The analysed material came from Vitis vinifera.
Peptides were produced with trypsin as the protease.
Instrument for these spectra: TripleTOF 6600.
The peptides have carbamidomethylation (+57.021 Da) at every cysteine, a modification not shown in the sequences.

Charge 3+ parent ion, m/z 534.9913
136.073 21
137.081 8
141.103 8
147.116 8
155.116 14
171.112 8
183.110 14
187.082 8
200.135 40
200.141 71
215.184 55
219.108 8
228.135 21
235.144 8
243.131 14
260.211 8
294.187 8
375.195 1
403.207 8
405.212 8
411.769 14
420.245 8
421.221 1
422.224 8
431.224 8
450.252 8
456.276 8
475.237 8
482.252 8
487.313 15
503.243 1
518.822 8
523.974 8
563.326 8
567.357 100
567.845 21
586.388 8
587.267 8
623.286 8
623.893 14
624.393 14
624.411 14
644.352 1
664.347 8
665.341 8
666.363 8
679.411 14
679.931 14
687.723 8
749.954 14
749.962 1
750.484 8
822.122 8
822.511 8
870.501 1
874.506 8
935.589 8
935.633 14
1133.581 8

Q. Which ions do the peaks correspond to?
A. 147.116 -> y(1) +K, 487.313 -> y(5), 586.388 -> y(6) +V, 822.511 -> y(8) +HV, 411.769 -> y(8)^2+, 935.589 -> y(9) +I, 518.822 -> y(10)^2+ +T, 567.357 -> y(11)^2+ +P, 623.893 -> y(12)^2+ +I, 228.135 -> b(2) +NL, 679.411 -> y(13)-H2O^2+, 679.931 -> y(13)-NH3^2+, 200.141 -> a(2), 624.393 -> y(12)^2+ 13C

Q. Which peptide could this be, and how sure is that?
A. NLEIPTIHVVGAVLK (confident, 99%)

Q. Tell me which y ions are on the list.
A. y1, y5, y6, y8, y9, y10, y11 and y12.